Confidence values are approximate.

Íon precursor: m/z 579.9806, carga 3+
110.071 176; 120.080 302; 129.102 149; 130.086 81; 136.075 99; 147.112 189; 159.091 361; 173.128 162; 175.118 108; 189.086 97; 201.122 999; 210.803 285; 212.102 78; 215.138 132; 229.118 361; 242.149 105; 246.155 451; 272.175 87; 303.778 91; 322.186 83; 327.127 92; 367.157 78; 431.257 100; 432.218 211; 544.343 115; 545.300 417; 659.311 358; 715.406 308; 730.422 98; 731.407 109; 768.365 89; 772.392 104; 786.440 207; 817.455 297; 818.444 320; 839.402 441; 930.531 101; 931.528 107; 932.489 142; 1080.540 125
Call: IDTHIGMAIAGLLADAR
ID confidence: very strong
Alternatives: none found
Modified residues: none; Explained intensity: 49%; Cleavages seen: 10 of 16; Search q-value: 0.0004; Protein match: Proteasome subunit alpha type (LOC116300544, A0A6P8IEI2); Location: 70-86; Measured neutral mass: 1736.920 Da; Stretches of unproven order: I1-D2, T3-M7, A14-D15
Annotation: 110.071 immonium H, 175.118 y1, 201.122 a2, 229.118 b2, 242.149 int. IAG, 246.155 y2, 432.218 y4, 545.300 y5, 715.406 y7, 768.365 b7, 786.440 y8, 839.402 b8, 1080.540 b11

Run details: Source species: Actinia fragacea. Recorded for this sample: extract: SDT buffer protein extract, trypsin digest. The peptides come from proteins digested with trypsin. MS/MS on Q Exactive HF, fragmentation by HCD.